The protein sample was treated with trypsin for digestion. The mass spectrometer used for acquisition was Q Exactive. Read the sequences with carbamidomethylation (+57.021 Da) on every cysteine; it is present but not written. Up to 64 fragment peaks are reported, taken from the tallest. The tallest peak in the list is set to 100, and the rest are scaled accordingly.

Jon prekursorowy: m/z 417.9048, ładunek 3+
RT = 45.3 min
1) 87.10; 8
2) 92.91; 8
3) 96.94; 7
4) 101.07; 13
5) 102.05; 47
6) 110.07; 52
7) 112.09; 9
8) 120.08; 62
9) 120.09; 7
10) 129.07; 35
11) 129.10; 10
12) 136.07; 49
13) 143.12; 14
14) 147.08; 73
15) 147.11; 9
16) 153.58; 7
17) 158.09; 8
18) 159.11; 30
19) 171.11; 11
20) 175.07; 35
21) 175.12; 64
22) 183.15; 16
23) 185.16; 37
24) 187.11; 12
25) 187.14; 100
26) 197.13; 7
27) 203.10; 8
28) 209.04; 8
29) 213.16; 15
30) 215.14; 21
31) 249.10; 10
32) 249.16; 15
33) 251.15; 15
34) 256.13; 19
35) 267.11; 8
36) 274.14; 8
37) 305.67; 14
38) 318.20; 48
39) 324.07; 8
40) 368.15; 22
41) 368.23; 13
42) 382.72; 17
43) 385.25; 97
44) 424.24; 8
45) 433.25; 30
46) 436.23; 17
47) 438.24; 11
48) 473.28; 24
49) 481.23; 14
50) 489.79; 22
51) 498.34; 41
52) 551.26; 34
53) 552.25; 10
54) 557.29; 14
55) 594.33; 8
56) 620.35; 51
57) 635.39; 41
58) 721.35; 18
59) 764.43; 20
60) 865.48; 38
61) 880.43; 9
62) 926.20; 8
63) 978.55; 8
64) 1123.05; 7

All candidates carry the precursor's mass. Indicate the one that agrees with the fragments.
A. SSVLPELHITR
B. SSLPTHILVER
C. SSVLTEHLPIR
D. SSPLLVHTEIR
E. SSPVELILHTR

Result: C, SSVLTEHLPIR. Count of matched b and y ions: 6 for A, 2 for B, 12 for C, 2 for D and 2 for E.

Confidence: very high
Identified fragments: 187.14 (LT-CO internal) | 385.25 (y3) | 147.08 (a2) | 175.12 (y1) | 110.07 (immonium H) | 318.20 (y5^2) | 102.05 (immonium E) | 635.39 (y5) | 498.34 (y4) | 865.48 (y7) | 185.16 (VL-CO internal) | 175.07 (b2) | 159.11 (SV-CO internal) | 433.25 (y7^2) | 489.79 (y8^2) | 368.15 (TEH internal) | 215.14 (LT internal) | 764.43 (y6) | 256.13 (b3-H2O) | 382.72 (y6^2) | 251.15 (HL internal) | 213.16 (VL internal) | 481.23 (LTEH internal) | 368.23 (y3-NH3) | 187.11 (SV internal) | 249.10 (EH-H2O internal) | 112.09 (immonium R-NH3) | 978.55 (y8) | 424.24 (y7-H2O^2) | 267.11 (EH internal) | 274.14 (b3) | 158.09 (y1-NH3) | 197.13 (LT-H2O internal)